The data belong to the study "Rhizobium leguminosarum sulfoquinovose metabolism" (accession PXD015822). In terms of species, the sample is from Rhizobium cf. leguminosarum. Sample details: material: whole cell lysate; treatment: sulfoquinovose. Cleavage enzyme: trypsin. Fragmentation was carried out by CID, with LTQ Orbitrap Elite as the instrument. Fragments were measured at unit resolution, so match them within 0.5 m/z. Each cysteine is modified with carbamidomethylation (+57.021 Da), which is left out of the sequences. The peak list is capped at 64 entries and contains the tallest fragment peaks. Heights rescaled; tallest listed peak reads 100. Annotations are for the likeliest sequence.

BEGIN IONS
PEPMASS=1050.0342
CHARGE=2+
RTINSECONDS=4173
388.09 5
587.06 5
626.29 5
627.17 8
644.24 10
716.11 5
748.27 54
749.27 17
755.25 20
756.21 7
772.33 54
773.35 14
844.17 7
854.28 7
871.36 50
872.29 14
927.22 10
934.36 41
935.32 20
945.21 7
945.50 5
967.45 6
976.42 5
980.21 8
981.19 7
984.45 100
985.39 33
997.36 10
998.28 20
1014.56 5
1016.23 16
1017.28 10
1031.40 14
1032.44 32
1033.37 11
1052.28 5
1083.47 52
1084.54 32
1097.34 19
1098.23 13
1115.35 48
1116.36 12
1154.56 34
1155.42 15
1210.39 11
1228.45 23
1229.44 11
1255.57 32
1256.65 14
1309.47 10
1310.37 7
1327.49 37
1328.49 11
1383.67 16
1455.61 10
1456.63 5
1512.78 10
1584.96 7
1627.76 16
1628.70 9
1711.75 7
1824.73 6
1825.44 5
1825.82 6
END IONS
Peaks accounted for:
388.09  y3
587.06  b6
626.29  y5-H2O
627.17  y5-NH3
644.24  y5
716.11  b7
755.25  y6-NH3
756.21  y6-NH3 iso1
772.33  y6
773.35  y6 iso1
844.17  b8
854.28  y7-NH3
871.36  y7
872.29  y7 iso1
927.22  b9-H2O
945.21  b9
967.45  y8-NH3
984.45  y8
985.39  y8 iso1
998.28  b10-H2O
1014.56  y18++
1016.23  b10
1017.28  b10 iso1
1083.47  y9
1084.54  y9 iso1
1097.34  b11-H2O
1098.23  b11-H2O iso1
1115.35  b11
1116.36  b11 iso1
1154.56  y10
1155.42  y10 iso1
1210.39  b12-H2O
1228.45  b12
1229.44  b12 iso1
1255.57  y11
1256.65  y11 iso1
1309.47  b13-H2O
1310.37  b13-H2O iso1
1327.49  b13
1328.49  b13 iso1
1383.67  y12
1455.61  b14
1456.63  b14 iso1
1512.78  y13
1627.76  y14
1628.70  y14 iso1
1711.75  b16
1824.73  b17
First choice: AGDEVDEQTAVLVQQQLQK
How sure: high
Modifications: none; Elemental formula: C88H147N25O34; Theoretical neutral mass: 2098.0542 Da; Share of listed intensity explained: 78%; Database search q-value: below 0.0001